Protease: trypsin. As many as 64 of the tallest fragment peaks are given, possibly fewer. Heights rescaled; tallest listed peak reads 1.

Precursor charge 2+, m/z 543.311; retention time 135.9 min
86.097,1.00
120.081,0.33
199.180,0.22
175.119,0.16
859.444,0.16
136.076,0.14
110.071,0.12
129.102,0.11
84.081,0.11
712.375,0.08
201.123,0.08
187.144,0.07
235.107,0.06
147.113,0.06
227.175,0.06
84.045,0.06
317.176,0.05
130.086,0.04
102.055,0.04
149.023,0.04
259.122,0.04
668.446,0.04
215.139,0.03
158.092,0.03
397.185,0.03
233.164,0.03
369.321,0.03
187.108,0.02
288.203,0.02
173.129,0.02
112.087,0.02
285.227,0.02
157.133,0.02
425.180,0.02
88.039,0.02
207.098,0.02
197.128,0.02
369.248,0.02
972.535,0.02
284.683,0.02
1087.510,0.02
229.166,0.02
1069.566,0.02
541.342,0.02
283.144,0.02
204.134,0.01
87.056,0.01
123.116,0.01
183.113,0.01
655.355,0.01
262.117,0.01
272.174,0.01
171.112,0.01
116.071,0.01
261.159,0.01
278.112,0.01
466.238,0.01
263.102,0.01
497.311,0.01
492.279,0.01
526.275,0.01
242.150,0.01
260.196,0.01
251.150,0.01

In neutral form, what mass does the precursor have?
(m/z − 1.00728) × 2 = 1084.607 Da.

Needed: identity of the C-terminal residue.
R, arginine.

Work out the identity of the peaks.
y1 175.119; y2 288.203; y5 655.355; y6 712.375; y7 859.444; y8 972.535; b2 227.175; y1-NH3 158.092; a2 199.180; IF-CO internal 233.164; IF internal 261.159; FGG internal 262.117; GGY internal 278.112; FGGY internal 425.180; L/I immonium 86.097; R-NH3 immonium 112.087; F immonium 120.081; Y immonium 136.076

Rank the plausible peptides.
IIFGGYFIR
Estimated confidence: very high
Other contenders: none in contention

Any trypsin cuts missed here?
It has none.

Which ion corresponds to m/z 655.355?
What appears at m/z 655.355 is y5, namely the last 5 residues (GYFIR), charge 1+.

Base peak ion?
m/z 86.097 = L/I immonium; the immonium ion of leucine or isoleucine.